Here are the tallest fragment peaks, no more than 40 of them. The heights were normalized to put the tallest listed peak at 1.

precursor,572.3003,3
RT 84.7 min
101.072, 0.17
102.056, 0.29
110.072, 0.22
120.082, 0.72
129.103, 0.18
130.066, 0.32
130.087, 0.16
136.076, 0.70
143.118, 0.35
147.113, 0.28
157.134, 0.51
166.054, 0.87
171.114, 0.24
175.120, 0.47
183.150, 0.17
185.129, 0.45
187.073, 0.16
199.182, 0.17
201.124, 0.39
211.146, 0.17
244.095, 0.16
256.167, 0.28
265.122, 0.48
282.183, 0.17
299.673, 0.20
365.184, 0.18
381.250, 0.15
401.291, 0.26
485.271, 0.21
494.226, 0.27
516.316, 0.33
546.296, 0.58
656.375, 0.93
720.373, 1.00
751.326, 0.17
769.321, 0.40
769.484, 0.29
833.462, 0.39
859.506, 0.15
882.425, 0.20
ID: EPVGEGEALLGM(ox)DLLR
Reliability: 0.90
Modifications: oxidation on M12 | Calculated mass: 1713.8607 Da | Precursor error: +10.7 ppm | Cleavages seen: 5 of 15 | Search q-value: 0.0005 | From protein: Secernin-2 (SCRN2, Q96FV2) | Observed mass: 1713.879 Da | Order not fixed by the main ion series: E1-L9, G11-M12
Interpreted peaks:
175.120: y1
401.291: y3
516.316: y4
720.373: y6
833.462: y7
882.425: b9
656.375: y6-CH4SO
365.184: b4-H2O
494.226: b5-H2O
751.326: b8-H2O
102.056: a1
244.095: int(GEG)

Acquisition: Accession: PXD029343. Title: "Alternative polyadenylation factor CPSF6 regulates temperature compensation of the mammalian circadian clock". Organism of origin: Homo sapiens. Sample conditions: strain: U-2 OS; material: cells. Proteins were proteolysed with trypsin. Fragmentation: HCD; instrument: Q Exactive HF.